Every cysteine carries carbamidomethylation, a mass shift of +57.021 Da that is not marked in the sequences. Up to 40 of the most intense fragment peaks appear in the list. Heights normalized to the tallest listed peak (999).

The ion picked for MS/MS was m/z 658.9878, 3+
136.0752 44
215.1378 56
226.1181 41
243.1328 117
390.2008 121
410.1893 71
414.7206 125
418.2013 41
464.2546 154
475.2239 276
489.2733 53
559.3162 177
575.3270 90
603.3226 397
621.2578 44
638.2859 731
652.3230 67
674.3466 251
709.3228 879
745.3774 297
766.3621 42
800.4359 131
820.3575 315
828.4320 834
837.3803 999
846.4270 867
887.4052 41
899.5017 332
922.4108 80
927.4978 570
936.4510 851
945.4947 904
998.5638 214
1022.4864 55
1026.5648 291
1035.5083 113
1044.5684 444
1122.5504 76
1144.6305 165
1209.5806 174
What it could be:
1) IEFVYNSSVVQAYGNER: 0.99
PTMs: none | Theoretical neutral mass: 1973.9483 Da | Explained intensity: 44% | Backbone bonds with an ion: 12 of 16 | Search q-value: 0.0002 | Measured neutral mass: 1973.942 Da | Residues the ladder does not order: I1-E2, Y5-N6, N15-R17
Interpreted peaks:
| m/z | ion |
|---|---|
| 136.0752 | imm(Y) |
| 215.1378 | a(2) |
| 243.1328 | b(2) |
| 390.2008 | b(3) |
| 410.1893 | y(7)-18^2+ |
| 418.2013 | y(3) |
| 475.2239 | y(4) |
| 489.2733 | b(4) |
| 621.2578 | y(5)-17 |
| 638.2859 | y(5) |
| 709.3228 | y(6) |
| 820.3575 | y(7)-17 |
| 837.3803 | y(7) |
| 936.4510 | y(8) |
| 1022.4864 | b(9)-17 |
| 1035.5083 | y(9) |
| 1122.5504 | y(10) |
| 1209.5806 | y(11) |

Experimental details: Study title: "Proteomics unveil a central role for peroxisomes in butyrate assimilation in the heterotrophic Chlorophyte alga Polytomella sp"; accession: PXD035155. The biological source of the sample is Polytomella sp. SAG 198.80. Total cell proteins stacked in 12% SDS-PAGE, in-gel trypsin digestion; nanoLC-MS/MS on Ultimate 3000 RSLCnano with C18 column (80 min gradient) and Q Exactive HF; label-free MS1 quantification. Sample details: strain: SAG 198.80; material: cells; medium: HBP medium with butyrate (1 gC/L); time: exponential growth phase. The enzyme used for digestion was trypsin. Instrument = Q Exactive HF.